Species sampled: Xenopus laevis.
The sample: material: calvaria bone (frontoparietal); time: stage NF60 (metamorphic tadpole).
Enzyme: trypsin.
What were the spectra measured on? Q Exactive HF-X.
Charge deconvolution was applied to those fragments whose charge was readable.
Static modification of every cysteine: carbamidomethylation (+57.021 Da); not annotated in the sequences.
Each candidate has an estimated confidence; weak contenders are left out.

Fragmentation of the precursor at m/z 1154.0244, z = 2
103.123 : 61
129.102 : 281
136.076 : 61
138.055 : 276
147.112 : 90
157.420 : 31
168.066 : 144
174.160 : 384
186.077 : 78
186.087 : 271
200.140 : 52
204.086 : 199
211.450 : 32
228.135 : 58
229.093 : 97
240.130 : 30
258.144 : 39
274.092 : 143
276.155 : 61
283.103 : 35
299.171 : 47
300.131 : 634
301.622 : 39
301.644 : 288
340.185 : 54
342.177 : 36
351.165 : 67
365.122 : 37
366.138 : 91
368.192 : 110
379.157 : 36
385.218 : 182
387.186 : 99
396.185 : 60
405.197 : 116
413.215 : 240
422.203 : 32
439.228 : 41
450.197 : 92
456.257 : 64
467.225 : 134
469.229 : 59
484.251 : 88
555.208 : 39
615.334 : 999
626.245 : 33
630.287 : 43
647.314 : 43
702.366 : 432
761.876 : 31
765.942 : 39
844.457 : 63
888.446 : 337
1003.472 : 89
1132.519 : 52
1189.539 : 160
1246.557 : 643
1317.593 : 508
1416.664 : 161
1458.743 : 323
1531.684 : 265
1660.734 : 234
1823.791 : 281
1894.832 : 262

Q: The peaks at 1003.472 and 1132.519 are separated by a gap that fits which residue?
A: The spacing comes out at 129.047. That corresponds to glutamate (E), residue mass 129.043.

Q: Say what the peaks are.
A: 147.112 = y1, 276.155 = y2, 405.197 = y3, 615.334 = y5, 702.366 = y6, 888.446 = y7, 1003.472 = y8, 1132.519 = y9, 1189.539 = y10, 1246.557 = y11, 1317.593 = y12, 1416.664 = y13, 1531.684 = y14, 1660.734 = y15, 1823.791 = y16, 1894.832 = y17, 186.087 = b2, 300.131 = b3, 413.215 = b4, 484.251 = b5, 647.314 = b6, 129.102 = y1-18, 258.144 = y2-18, 387.186 = y3-18, 283.103 = b3-17, 396.185 = b4-17, 467.225 = b5-17, 630.287 = b6-17, 385.218 = a4, 456.257 = a5, 200.140 = internal NI-28, 228.135 = internal NI, 229.093 = internal NN, 299.171 = internal NIA, 340.185 = internal PIE, 342.177 = internal NNI, 469.229 = internal PIEE, 136.076 = immonium Y

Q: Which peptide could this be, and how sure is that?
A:
* ANNIAYEDVAGGEDWSPIEEK, confident

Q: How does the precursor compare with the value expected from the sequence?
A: Calculation gives m/z 1154.0242, hence an error of +0.2 ppm.

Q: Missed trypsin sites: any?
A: Zero.